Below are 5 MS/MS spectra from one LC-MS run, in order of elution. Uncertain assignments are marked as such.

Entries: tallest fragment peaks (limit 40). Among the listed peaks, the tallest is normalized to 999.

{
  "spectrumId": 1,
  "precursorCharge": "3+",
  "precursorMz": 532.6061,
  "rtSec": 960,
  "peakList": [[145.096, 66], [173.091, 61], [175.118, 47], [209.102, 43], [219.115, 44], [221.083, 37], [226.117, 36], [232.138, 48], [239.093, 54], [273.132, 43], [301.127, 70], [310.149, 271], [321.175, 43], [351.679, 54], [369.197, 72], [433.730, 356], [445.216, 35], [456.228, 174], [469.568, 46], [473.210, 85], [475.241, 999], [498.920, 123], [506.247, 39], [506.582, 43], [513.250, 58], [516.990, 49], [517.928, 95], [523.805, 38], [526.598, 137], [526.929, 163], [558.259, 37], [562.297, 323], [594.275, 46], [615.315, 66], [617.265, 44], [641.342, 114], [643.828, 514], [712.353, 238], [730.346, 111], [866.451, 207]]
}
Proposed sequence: TAHYGSLPQK[Carbamidomethyl]SHGR
Confidence in the match: 0.65
Other candidates: TAHYGSLPQKSH[Carbamidomethyl]GR (prob. 0.10)
Identified fragments (best match): 175.118 = y1+, 232.138 = y2+, 369.197 = y3+, 456.228 = y4+, 641.342 = y5+, 321.175 = y5++, 866.451 = y7+, 433.730 = y7++, 562.297 = y10++, 643.828 = y11++, 712.353 = y12++, 475.241 = y12+++, 498.920 = y13+++, 173.091 = b2+, 310.149 = b3+, 473.210 = b4+, 617.265 = b6+, 730.346 = b7+, 145.096 = a2+, 445.216 = a4+, 526.598 = parent-H2O+++, 526.929 = parent-NH3+++, 209.102 = int(AH), 226.117 = int(PQ), 273.132 = int(HY-CO), 301.127 = int(HY)

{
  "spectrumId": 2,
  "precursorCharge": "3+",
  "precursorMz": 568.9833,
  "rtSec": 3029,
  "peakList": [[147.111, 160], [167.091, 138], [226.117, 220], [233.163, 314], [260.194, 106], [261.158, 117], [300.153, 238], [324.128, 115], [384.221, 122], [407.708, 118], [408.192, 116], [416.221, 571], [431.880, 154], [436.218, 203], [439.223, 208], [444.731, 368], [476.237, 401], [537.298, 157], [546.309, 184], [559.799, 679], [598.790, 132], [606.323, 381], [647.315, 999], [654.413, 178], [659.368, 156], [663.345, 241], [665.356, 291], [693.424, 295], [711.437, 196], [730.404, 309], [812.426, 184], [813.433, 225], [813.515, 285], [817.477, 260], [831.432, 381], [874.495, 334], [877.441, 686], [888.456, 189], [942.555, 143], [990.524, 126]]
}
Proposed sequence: [Carbamidomethyl]-KLTPITYPQGLAM[Oxidation]AK
Confidence in the match: 0.20
Other candidates: K[Carbamidomethyl]LTPITYPQGLAM[Oxidation]AK (prob. 0.10)
Identified fragments (best match): 147.111 = y1+, 436.218 = y4+, 606.323 = y6+, 831.432 = y8+, 416.221 = y8++, 711.437 = b6+, 874.495 = b7+, 384.221 = y8-CH4SO++, 407.708 = y8-NH3++, 693.424 = b6-H2O+

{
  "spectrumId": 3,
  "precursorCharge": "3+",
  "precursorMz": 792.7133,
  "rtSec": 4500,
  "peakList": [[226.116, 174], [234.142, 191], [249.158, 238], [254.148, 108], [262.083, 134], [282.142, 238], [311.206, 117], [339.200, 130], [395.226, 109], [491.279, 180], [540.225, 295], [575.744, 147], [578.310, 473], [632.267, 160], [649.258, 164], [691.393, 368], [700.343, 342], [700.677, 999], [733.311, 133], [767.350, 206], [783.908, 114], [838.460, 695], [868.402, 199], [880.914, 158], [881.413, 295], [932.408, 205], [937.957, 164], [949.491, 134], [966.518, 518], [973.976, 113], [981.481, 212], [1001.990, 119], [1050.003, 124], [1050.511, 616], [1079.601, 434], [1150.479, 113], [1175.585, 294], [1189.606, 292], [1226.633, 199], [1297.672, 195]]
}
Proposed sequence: VAMQDATAQM[Dioxidation]AM[Oxidation]LQFISSGLSK
Confidence in the match: 0.65
Other candidates: VAM[Dioxidation]QDATAQMAM[Oxidation]LQFISSGLSK (prob. 0.20)
Identified fragments (best match): 234.142 = y2+, 491.279 = y5+, 578.310 = y6+, 691.393 = y7+, 838.460 = y8+, 966.518 = y9+, 1079.601 = y10+, 1226.633 = y11+, 1297.672 = y12+, 1150.479 = b11+, 949.491 = y9-NH3+

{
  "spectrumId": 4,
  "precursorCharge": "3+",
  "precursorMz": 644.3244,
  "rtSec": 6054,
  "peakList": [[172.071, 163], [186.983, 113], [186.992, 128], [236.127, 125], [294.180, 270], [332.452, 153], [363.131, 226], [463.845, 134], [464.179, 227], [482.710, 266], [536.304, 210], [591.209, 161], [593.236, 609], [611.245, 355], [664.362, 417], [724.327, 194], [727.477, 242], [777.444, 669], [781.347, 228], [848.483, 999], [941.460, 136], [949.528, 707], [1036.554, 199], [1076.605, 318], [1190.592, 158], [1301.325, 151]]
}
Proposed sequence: [Carbamidomethyl]-MSSTFIGNSTAIQELFK
Confidence in the match: 0.75
Identified fragments: 294.180 = y2+, 536.304 = y4+, 664.362 = y5+, 777.444 = y6+, 848.483 = y7+, 949.528 = y8+, 1036.554 = y9+, 363.131 = b3+, 464.179 = b4+, 611.245 = b5+, 724.327 = b6+, 781.347 = b7+, 1190.592 = y11-NH3+, 593.236 = b5-H2O+, 172.071 = int(GN)

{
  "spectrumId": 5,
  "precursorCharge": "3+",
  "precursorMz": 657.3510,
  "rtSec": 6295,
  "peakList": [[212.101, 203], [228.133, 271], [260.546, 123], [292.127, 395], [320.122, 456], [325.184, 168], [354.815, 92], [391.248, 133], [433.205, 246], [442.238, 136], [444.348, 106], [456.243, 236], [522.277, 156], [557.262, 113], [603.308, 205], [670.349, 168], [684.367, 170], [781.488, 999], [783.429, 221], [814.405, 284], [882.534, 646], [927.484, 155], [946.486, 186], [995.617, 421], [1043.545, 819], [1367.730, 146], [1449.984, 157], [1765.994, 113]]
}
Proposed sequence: [Carbamidomethyl]-LGLDFPNLPYLIDGTHK
Confidence in the match: 0.70
Identified fragments: 442.238 = y4+, 557.262 = y5+, 670.349 = y6+, 783.429 = y7+, 946.486 = y8+, 1043.545 = y9+, 522.277 = y9++, 1367.730 = y12+, 684.367 = y12++, 228.133 = b2+, 456.243 = b4+, 603.308 = b5+, 814.405 = b7+, 927.484 = b8+, 212.101 = int(PN), 325.184 = int(PNL), 433.205 = int(GLDF)

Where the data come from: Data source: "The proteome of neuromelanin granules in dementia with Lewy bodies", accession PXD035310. Sample organism: Homo sapiens. Digestion protease: trypsin. Setup: Orbitrap Fusion Lumos, HCD.